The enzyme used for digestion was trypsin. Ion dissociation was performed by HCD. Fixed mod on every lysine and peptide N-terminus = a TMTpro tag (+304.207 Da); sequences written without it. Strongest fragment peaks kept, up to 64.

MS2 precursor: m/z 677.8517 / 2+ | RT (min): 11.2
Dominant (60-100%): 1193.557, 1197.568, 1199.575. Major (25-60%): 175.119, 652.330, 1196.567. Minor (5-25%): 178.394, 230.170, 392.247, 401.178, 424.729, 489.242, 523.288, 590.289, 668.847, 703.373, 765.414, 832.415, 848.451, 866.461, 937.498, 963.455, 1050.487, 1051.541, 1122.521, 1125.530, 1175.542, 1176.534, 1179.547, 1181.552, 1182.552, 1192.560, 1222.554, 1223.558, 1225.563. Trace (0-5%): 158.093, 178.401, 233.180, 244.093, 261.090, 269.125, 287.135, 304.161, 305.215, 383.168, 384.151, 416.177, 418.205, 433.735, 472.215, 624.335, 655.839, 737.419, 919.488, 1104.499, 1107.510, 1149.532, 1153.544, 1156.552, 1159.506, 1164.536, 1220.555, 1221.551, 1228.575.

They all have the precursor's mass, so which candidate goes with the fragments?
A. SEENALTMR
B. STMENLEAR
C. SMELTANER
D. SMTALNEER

It is C, SMELTANER. The number of matched b and y ions is 3 for A, 4 for B, 15 for C and 8 for D.

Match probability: 0.99
Assignments:
158.093	y1-NH3
175.119	y1
287.135	y2-NH3
304.161	y2
305.215	whole tag
392.247	b1
401.178	y3-NH3
416.177	int. TANE
418.205	y3
472.215	y4-NH3
489.242	y4
523.288	b2
590.289	y5
624.335	a3
652.330	b3
668.847	precursor-H2O^2
703.373	y6
737.419	a4
765.414	b4
832.415	y7
848.451	b5-H2O
866.461	b5
919.488	b6-H2O
937.498	b6
963.455	y8
1051.541	b7